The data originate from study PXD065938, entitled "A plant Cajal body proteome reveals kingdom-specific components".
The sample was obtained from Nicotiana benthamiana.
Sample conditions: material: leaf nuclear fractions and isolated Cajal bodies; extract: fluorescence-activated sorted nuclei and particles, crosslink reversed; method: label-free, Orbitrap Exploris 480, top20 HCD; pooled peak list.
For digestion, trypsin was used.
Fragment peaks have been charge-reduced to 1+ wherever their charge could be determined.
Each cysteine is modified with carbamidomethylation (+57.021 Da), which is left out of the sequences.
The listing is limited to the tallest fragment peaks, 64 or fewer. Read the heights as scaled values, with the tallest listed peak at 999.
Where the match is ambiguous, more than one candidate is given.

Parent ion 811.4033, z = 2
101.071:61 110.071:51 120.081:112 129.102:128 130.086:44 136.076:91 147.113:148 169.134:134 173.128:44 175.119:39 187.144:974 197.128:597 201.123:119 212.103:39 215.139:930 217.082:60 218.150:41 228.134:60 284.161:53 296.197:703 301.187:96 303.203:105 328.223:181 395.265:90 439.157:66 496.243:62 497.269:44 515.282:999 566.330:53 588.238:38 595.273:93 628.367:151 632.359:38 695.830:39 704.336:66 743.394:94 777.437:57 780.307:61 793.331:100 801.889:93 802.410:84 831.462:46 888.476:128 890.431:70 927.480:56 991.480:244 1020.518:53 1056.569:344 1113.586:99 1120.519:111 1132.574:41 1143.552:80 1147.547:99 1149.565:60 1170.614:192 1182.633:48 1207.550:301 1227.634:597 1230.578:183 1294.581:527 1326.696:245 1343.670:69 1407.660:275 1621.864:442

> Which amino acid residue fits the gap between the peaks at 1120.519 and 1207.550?
Observed 87.031, residue mass 87.032, matched to serine (S).

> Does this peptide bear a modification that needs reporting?
Yes, it bears oxidation on M8.

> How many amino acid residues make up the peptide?
The peptide has 15 residues.

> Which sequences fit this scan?
TILSSETM[+15.9949]DIPDGVK
Match confidence: 0.99
Other possibilities: none

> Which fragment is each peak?
* 147.113 = y1 +K
* 303.203 = y3 +GV
* 515.282 = y5 +PD
* 628.367 = y6 +I
* 743.394 = y7 +D
* 890.431 = y8 +M[+15.9949]
* 991.480 = y9 +T
* 496.243 = y9++
* 1120.519 = y10 +E
* 1207.550 = y11 +S
* 1294.581 = y12 +S
* 1407.660 = y13 +L
* 704.336 = y13++
* 215.139 = b2 +TI
* 328.223 = b3 +L
* 129.102 = y1-H2O
* 130.086 = y1-NH3
* 497.269 = y5-H2O
* 927.480 = y9-CH4SO
* 1143.552 = y11-CH4SO
* 595.273 = y11-H2O++
* 1230.578 = y12-CH4SO
* 1343.670 = y13-CH4SO
* 695.830 = y13-NH3++
* 197.128 = b2-H2O
* 187.144 = a2
* 173.128 = internal-LS-CO
* 201.123 = internal-LS
* 217.082 = internal-SE

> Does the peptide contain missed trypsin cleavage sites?
None were missed.

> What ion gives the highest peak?
m/z 515.282: y5, the last 5 residues (PDGVK), charge 1+.

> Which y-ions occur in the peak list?
y1, y3, y5, y6, y7, y8, y9, y10, y11, y12 and y13.